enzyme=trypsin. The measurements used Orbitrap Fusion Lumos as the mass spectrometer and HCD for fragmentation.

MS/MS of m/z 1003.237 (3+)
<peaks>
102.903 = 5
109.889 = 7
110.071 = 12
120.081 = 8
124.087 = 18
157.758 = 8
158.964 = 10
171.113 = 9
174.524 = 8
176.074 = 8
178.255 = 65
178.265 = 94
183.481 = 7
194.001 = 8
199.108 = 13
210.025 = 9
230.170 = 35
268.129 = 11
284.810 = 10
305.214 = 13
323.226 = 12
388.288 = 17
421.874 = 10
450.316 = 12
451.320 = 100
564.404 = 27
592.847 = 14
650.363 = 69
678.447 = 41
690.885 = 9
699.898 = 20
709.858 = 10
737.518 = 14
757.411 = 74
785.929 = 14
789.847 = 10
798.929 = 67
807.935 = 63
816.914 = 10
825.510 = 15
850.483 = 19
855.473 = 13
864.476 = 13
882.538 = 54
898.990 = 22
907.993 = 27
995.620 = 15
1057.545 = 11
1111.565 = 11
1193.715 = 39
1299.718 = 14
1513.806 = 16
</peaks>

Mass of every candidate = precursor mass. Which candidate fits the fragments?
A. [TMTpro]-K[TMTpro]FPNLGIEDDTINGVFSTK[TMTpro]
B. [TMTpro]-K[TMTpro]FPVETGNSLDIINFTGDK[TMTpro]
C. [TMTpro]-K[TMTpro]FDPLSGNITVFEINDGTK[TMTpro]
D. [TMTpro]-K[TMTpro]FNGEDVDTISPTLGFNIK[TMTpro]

D, [TMTpro]-K[TMTpro]FNGEDVDTISPTLGFNIK[TMTpro].

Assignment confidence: 99%
Assignments:
mz,ion
120.081,imm. F
171.113,internal-LG
199.108,internal-PT
305.214,tag ion
451.320,y1
564.404,y2
592.847,b5++
650.363,b6++
678.447,y3
690.885,b7-H2O++
699.898,b7++
737.518,b1
757.411,b8++
798.929,b9-H2O++
807.935,b9++
825.510,y4
855.473,b10-H2O++
864.476,b10++
882.538,y5
898.990,b11-H2O++
907.993,b11++
995.620,y6
1193.715,y8
1299.718,b6
1513.806,b8